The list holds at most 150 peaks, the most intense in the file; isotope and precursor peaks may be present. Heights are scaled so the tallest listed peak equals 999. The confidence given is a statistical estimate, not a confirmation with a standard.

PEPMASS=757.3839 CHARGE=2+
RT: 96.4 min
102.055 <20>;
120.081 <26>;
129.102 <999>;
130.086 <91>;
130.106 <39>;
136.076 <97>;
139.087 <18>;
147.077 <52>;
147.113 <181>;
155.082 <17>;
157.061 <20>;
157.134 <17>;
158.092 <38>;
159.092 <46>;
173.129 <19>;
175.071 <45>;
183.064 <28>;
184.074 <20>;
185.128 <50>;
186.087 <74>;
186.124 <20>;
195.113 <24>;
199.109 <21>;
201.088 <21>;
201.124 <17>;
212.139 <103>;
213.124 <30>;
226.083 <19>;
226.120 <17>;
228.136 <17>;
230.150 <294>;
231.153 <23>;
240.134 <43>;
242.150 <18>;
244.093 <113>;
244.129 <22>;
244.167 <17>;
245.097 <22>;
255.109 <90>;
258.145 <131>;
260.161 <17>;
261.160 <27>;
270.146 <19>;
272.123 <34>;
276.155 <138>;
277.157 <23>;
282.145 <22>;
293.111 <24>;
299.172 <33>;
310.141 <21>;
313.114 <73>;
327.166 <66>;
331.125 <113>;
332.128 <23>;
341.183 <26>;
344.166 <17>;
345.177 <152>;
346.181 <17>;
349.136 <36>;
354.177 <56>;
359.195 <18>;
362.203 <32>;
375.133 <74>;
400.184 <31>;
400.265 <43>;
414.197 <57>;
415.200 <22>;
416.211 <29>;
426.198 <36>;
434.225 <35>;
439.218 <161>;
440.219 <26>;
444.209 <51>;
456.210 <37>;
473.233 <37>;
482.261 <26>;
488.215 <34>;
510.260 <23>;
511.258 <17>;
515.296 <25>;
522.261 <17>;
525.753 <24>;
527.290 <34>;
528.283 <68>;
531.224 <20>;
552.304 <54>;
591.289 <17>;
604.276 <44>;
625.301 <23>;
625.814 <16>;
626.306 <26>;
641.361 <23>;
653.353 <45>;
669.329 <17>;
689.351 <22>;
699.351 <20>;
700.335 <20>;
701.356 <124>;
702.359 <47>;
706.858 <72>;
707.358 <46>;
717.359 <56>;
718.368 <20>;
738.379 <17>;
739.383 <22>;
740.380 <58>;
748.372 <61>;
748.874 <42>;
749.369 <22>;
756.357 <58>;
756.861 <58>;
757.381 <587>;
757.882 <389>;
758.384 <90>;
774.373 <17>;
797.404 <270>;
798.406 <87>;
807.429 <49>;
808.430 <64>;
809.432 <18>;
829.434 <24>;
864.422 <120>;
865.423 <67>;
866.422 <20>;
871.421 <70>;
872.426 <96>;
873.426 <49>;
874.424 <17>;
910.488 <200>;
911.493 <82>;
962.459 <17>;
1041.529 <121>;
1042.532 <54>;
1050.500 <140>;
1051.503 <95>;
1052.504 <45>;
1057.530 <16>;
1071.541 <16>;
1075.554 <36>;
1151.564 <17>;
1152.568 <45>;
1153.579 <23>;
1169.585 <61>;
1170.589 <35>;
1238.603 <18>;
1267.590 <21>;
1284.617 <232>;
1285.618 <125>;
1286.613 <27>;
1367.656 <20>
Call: TKDQMLGSTLYEK (0.99)
PTMs: none; Calculated monoisotopic mass: 1512.7494 Da; Bond coverage: 12 of 12
Peak assignments:
y_1: 147.113
y_2: 276.155
y_3: 439.218
y_4: 552.304
y_5: 653.353
y_6: 740.380
y_7: 797.404
y_8: 910.488
y_9: 1041.529
y_10: 1169.585
y_11: 1284.617
y_12²⁺: 706.858
b_2: 230.150
b_3: 345.177
b_4: 473.233
b_5: 604.276
b_6: 717.359
b_9: 962.459
b_10: 1075.554
b_11: 1238.603
b_12: 1367.656
y_1-H2O: 129.102
y_1-NH3: 130.086
y_2-H2O: 258.145
y_10-NH3: 1152.568
y_11-NH3: 1267.590
b_2-H2O: 212.139
b_2-NH3: 213.124
b_3-H2O: 327.166
b_4-NH3: 456.210
b_6-H2O: 699.351
b_6-NH3: 700.335
b_10-H2O: 1057.530
precursor-H2O²⁺: 748.372
precursor²⁺: 757.381
int. DQ: 244.093
int. KD: 244.129
int. LY: 277.157
int. YE: 293.111
int. LGST: 359.195
int. DQM: 375.133
int. DQML: 488.215
E immonium: 102.055
Y immonium: 136.076
y_1-H2O isotope: 130.106
b_2 isotope: 231.153
int. DQ isotope: 245.097
b_3 isotope: 346.181
y_3 isotope: 440.219
y_12²⁺ isotope: 707.358
b_6 isotope: 718.368
precursor-H2O²⁺ isotope: 748.874
precursor-H2O²⁺ 2nd isotope: 749.369
precursor²⁺ isotope: 757.882
precursor²⁺ 2nd isotope: 758.384
y_7 isotope: 798.406
y_8 isotope: 911.493
y_9 isotope: 1042.532
y_10-NH3 isotope: 1153.579
y_10 isotope: 1170.589
y_11 isotope: 1285.618
y_11 2nd isotope: 1286.613
Further peaks fit a co-eluting peptide: SSSSIWYGEDRPK/2 at m/z 756.36, with b_2 175.071, y_2 244.167, b_4 349.136, y_3 400.265, y_4 515.296, y_6 701.356, y_7 864.422, y_8 1050.500

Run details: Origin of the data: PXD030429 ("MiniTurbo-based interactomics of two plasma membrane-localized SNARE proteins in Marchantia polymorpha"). Organism: Marchantia polymorpha. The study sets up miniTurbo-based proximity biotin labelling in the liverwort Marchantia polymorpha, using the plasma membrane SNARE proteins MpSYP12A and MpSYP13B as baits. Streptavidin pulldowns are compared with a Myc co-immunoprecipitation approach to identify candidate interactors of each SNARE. The digest was prepared with trypsin. The peptide ions were fragmented by HCD; the mass spectrometer was Q Exactive.